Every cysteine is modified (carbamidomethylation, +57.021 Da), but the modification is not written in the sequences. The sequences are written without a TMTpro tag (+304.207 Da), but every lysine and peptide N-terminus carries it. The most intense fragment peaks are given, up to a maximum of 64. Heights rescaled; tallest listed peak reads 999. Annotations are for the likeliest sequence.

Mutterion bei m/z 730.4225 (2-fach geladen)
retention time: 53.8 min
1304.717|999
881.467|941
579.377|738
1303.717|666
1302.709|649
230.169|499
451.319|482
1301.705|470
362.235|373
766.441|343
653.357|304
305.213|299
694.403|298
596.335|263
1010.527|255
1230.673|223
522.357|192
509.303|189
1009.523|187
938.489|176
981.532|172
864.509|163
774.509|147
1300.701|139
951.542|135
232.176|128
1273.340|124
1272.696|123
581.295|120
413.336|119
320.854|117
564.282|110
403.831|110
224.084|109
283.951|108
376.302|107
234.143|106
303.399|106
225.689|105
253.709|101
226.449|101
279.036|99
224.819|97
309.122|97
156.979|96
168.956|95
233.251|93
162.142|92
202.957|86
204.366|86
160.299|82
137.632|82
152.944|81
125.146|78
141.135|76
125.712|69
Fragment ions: 451.319 is y1; 522.357 is y2; 579.377 is y3; 694.403 is y4; 864.509 is y6; 951.542 is y7; 362.235 is b1; 509.303 is b2; 596.335 is b3; 653.357 is b4; 766.441 is b5; 881.467 is b6; 938.489 is b7; 1009.523 is b8; 981.532 is a8; 305.213 is intact tag
Peptide: GFSGLDGAK
Estimated probability: 0.99
Share of listed intensity explained: 42% | Species: Homo sapiens | Observed mass: 1458.830 Da | Order taken from the database: none

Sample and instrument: Organism(s): Homo sapiens. Enzyme: trypsin.